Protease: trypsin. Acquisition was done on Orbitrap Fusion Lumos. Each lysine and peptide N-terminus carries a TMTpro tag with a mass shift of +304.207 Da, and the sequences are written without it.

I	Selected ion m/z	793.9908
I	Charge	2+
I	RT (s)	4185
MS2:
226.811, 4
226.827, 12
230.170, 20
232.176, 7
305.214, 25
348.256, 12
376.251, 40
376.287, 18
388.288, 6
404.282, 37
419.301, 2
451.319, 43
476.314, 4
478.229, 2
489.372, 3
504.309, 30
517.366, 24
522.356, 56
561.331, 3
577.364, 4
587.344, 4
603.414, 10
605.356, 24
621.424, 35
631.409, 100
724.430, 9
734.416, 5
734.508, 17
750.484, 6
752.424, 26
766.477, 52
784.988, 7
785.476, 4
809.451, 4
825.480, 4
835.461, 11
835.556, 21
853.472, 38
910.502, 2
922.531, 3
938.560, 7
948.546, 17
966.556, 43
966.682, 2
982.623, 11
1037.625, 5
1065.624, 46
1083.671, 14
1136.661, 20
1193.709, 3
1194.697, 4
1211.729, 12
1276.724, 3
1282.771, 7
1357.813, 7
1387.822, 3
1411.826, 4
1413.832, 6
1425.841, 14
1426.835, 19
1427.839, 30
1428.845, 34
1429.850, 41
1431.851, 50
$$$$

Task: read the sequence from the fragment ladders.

Precursor (2+) at m/z 793.9908: neutral mass 1585.967 Da.

y series (read from the C-terminus; start 19.018, water plus a proton):
y1 451.319: +432.301 = K(+304.21)
y2 522.356: +71.037 = A
y3 621.424: +99.068 = V
y4 734.508: +113.084 = L/I
y5 835.556: +101.048 = T
y6 982.623: +147.067 = F
y7 1083.671: +101.048 = T
y8 1211.729: +128.058 = Q
From the final y ion to the whole peptide (MH+): 375.25 = A with the terminal +304.21

b ions: N-terminus first, starting mass one proton (1.007):
b1 376.251: +375.244 = A with the terminal +304.21
b2 504.309: +128.058 = Q
b3 605.356: +101.047 = T
b4 752.424: +147.068 = F
b5 853.472: +101.048 = T
b6 966.556: +113.084 = L/I
b7 1065.624: +99.068 = V
b8 1136.661: +71.037 = A
From the last b ion up to MH+ less water: 432.30 = K(+304.21)

The peptide in the match is AQTFTLVAK, at 1585.969 Da by calculation. The ladders do not distinguish L from I.

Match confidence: almost certain, 99%
Labelled peaks:
m/z 305.214: tag ion
m/z 348.256: a1
m/z 376.251: b1
m/z 451.319: y1
m/z 476.314: a2
m/z 478.229: internal QTFT
m/z 504.309: b2
m/z 522.356: y2
m/z 577.364: a3
m/z 587.344: b3-18
m/z 603.414: y3-18
m/z 605.356: b3
m/z 621.424: y3
m/z 724.430: a4
m/z 734.416: b4-18
m/z 734.508: y4
m/z 752.424: b4
m/z 784.988: precursor-18(2+)
m/z 785.476: precursor-17(2+)
m/z 825.480: a5
m/z 835.461: b5-18
m/z 835.556: y5
m/z 853.472: b5
m/z 938.560: a6
m/z 948.546: b6-18
m/z 966.556: b6
m/z 982.623: y6
m/z 1037.625: a7
m/z 1065.624: b7
m/z 1083.671: y7
m/z 1136.661: b8
m/z 1193.709: y8-18
m/z 1194.697: y8-17
m/z 1211.729: y8